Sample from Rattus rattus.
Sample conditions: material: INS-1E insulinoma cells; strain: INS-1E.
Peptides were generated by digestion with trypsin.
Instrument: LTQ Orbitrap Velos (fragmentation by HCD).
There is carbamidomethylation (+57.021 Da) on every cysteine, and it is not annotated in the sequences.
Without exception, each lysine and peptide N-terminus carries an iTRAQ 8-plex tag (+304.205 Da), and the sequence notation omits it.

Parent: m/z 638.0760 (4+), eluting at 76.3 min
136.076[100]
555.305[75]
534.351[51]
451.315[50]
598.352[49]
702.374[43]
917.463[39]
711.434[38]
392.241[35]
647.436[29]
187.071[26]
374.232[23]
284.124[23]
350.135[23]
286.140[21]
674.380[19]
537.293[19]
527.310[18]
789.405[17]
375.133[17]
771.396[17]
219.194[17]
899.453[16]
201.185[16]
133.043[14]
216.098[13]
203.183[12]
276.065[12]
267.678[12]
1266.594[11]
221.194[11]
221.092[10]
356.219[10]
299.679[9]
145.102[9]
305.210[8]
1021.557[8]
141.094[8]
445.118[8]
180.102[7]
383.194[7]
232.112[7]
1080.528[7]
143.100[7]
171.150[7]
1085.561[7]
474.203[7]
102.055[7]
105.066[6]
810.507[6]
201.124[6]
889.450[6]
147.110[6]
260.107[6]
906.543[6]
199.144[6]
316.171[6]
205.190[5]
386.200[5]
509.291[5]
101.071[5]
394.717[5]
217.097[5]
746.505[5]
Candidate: SYFSQYGEVVDCVIM[+15.9949]K
Confidence in the match: 0.99
Modified residues: oxidation on M15
Chemical formula: C100[13C]14H177N25[15N]2O34S2
Theoretical neutral mass: 2548.2803 Da
Precursor error: -2.1 ppm
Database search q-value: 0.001
From protein: DAZ associated protein 1 (Dazap1, A0A8I6ANV1)
Measured neutral mass: 2548.275 Da
Order not fixed by the main ion series: G7-E8, D11-C12
Annotated peaks: 136.076 -> Imm-Y, 555.305 -> b2, 534.351 -> y2-64, 451.315 -> y1, 598.352 -> y2, 702.374 -> b3, 917.463 -> b5, 711.434 -> y3, 392.241 -> b1, 647.436 -> y3-64, 187.071 -> internal GE, 350.135 -> internal YGE, 286.140 -> internal GEV, 674.380 -> a3, 537.293 -> b2-18, 527.310 -> a2, 789.405 -> b4, 375.133 -> internal VDC, 771.396 -> b4-18, 899.453 -> b5-18, 133.043 -> Imm-C(cam), 216.098 -> internal SQ, 276.065 -> internal DC, 267.678 -> y2-64(2+), 1266.594 -> b8, 221.092 -> internal YG, 356.219 -> y3(2+), 299.679 -> y2(2+), 305.210 -> tag ion, 1021.557 -> y6-64, 232.112 -> internal CV-28, 1080.528 -> b6, 171.150 -> internal VV-28, 1085.561 -> y6, 474.203 -> internal VVDC, 102.055 -> Imm-E, 810.507 -> y4, 260.107 -> internal CV, 906.543 -> y5-64, 199.144 -> internal VV, 101.071 -> Imm-Q, 746.505 -> y4-64